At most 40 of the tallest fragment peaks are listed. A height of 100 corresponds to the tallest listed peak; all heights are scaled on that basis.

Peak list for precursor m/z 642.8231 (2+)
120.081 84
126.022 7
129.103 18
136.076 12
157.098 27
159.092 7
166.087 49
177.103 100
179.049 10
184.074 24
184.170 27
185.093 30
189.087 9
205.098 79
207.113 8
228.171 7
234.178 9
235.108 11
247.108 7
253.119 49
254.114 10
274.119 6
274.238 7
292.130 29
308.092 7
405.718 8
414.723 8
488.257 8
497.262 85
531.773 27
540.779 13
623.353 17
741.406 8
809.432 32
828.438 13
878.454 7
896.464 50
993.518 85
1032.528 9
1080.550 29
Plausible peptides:
* GFSPSWRLTSF (confidence 0.99)
PTMs: none
Theoretical neutral mass: 1283.6299 Da
Error: +1.4 ppm
Cleavages seen: 7 of 10
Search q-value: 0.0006
Source protein: Selenide, water dikinase 2 (Sephs2, P97364)
Species: Mus musculus
Order taken from the database: G1-F2, R7-T9
What each peak is:
m/z 166.087: y1+
m/z 253.119: y2+
m/z 623.353: y5+
m/z 809.432: y6+
m/z 896.464: y7+
m/z 993.518: y8+
m/z 497.262: y8++
m/z 1080.550: y9+
m/z 540.779: y9++
m/z 205.098: b2+
m/z 292.130: b3+
m/z 1032.528: b9+
m/z 235.108: y2-H2O+
m/z 878.454: y7-H2O+
m/z 488.257: y8-H2O++
m/z 531.773: y9-H2O++
m/z 274.119: b3-H2O+
m/z 177.103: a2+
m/z 157.098: internal SP-CO
m/z 185.093: internal SP
m/z 189.087: internal TS
m/z 741.406: internal PSWRLT
m/z 120.081: immonium F
m/z 159.092: immonium W

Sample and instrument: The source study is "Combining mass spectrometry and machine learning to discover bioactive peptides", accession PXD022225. Sampled organism(s): Mus musculus. The workflow contained no protease digestion step. The experiment used HCD for fragmentation.